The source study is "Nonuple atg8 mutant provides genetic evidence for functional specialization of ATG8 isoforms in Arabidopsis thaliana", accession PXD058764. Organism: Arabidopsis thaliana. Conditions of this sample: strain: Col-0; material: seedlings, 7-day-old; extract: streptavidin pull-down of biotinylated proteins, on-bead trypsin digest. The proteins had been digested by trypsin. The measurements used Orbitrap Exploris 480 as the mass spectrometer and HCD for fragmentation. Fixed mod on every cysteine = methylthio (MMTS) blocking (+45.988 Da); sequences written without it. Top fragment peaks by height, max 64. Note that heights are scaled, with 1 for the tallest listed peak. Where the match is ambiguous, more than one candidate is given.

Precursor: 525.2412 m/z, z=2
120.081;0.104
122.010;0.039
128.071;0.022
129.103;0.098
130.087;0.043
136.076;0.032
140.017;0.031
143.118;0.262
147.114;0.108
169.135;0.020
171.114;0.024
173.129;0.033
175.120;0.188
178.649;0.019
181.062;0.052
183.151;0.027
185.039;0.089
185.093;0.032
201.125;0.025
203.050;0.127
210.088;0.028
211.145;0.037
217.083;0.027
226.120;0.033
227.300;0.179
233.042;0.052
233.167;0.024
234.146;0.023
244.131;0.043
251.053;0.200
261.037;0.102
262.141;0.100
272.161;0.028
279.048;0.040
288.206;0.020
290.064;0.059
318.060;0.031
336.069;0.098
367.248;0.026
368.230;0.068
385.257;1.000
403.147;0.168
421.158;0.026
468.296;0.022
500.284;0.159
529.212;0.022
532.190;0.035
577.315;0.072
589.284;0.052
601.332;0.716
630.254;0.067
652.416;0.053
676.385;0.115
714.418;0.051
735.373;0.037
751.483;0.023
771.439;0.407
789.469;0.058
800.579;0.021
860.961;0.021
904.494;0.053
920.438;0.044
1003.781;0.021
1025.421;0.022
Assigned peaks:
ion	m/z
y1 +R	175.120
y2 +L	288.206
y3 +P	385.257
y4 +D	500.284
y5 +T	601.332
y6 +I	714.418
y7 +G	771.439
y8 +C	920.438
b2 +EC	279.048
b3 +G	336.069
y3-H2O	367.248
y3-NH3	368.230
b2-H2O	261.037
b3-H2O	318.060
b5-H2O	532.190
a2	251.053
int. GI-CO	143.118
int. GI	171.114
int. PL-CO	183.151
int. PL	211.145
int. TD	217.083
int. GIT	272.161
int. CGIT	421.158
Shortlist:
* ECGITDPLR (prob. 0.99)
Modifications: only the fixed ones
Monoisotopic mass: 1048.4682 Da
Bonds covered: 8 of 8
Residues the ladder does not order: none